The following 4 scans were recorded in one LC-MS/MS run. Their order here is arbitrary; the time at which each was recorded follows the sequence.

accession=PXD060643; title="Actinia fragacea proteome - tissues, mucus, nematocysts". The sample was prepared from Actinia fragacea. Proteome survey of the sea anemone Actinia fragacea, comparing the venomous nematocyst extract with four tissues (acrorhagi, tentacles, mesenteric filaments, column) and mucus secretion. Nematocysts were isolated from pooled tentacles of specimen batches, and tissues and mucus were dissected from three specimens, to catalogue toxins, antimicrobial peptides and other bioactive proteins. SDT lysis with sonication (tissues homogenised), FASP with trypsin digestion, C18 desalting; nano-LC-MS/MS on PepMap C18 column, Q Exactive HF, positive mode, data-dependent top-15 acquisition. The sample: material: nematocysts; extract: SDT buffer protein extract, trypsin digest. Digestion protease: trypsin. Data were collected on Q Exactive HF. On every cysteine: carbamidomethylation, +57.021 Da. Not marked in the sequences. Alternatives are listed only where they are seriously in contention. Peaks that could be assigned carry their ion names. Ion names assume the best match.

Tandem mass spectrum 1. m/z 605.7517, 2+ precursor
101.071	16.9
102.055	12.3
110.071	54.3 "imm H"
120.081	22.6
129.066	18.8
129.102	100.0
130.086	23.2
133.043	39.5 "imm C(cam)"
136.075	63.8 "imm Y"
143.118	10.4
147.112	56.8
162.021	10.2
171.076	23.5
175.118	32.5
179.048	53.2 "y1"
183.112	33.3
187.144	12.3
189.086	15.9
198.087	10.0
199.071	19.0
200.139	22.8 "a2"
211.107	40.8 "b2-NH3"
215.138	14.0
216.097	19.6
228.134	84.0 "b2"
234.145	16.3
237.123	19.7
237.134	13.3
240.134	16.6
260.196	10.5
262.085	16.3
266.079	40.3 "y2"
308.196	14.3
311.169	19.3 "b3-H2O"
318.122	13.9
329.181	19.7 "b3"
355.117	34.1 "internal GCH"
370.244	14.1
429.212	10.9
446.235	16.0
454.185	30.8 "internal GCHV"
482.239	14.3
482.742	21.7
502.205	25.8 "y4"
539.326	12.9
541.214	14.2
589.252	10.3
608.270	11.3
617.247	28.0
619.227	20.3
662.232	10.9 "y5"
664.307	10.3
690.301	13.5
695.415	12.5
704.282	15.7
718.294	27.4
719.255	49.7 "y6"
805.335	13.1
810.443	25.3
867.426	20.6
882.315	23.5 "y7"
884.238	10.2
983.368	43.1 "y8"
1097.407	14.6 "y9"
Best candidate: LNTYGCHVSC
Confidence: 99%
Not ruled out: none close
tR = 22.7 min

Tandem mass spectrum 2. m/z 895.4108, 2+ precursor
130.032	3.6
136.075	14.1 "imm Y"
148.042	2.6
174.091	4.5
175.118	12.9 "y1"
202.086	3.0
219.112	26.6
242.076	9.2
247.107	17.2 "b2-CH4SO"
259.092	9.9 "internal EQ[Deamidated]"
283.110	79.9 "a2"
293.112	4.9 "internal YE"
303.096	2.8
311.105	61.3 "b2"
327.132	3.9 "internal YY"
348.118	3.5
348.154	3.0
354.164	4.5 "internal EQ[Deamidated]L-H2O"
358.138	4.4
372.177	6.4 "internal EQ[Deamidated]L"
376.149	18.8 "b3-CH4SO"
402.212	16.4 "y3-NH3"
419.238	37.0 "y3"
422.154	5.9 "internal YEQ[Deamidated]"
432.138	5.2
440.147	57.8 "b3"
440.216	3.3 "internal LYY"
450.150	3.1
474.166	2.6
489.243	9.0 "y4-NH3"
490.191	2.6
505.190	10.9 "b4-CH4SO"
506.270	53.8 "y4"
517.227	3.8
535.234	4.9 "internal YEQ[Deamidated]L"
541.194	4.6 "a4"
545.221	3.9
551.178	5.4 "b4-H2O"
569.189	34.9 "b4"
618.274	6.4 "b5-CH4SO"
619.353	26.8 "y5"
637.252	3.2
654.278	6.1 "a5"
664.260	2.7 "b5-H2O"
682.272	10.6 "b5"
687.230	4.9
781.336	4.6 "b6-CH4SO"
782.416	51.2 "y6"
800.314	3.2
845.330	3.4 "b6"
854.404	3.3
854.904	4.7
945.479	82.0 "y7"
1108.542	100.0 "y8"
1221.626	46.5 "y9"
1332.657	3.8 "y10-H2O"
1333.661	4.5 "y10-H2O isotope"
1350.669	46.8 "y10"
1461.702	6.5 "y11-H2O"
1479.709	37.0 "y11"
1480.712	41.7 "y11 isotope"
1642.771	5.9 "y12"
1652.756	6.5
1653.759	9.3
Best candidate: M[Oxidation]YEQ[Deamidated]LYYYLSPFR
Confidence: 99%
Not ruled out: none close
tR = 75.5 min

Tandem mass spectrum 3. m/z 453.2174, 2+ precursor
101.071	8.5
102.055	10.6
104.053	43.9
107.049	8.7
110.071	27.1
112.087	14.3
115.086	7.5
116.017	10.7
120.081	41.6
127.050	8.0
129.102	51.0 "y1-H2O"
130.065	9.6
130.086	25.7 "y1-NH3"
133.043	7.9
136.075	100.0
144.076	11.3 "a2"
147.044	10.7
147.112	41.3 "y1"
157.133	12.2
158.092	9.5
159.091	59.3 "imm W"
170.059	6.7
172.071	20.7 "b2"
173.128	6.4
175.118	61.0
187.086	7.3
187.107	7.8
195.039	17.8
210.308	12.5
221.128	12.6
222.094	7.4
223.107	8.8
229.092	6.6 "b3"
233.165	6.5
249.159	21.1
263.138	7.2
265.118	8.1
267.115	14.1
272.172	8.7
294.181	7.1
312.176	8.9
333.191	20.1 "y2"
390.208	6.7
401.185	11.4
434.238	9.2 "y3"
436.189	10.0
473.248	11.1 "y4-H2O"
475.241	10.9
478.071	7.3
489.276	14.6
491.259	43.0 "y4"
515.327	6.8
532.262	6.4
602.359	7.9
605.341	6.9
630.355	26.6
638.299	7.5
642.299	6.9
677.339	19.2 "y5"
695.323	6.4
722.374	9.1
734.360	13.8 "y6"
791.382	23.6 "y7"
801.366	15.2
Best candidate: NGGWGTWK
Confidence: 99%
Not ruled out: none close
tR = 33.7 min

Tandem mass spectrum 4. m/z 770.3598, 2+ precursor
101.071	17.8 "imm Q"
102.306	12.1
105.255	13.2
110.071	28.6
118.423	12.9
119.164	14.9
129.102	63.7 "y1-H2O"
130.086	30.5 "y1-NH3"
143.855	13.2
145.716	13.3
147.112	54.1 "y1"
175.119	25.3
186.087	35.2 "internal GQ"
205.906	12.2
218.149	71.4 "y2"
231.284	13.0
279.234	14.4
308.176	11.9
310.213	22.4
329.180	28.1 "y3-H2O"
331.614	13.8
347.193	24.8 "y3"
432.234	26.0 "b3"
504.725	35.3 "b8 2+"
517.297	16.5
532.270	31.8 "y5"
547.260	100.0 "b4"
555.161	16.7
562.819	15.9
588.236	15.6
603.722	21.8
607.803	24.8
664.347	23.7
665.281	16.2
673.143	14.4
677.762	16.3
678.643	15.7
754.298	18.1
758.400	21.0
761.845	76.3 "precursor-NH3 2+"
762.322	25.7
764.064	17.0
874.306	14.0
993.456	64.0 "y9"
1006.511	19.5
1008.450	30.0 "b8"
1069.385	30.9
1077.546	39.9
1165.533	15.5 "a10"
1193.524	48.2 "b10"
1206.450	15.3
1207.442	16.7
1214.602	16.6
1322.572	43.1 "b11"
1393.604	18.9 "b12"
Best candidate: RFQN[Deamidated]GFQEGQEAK
Confidence: 99%
Not ruled out: none close
tR = 19.6 min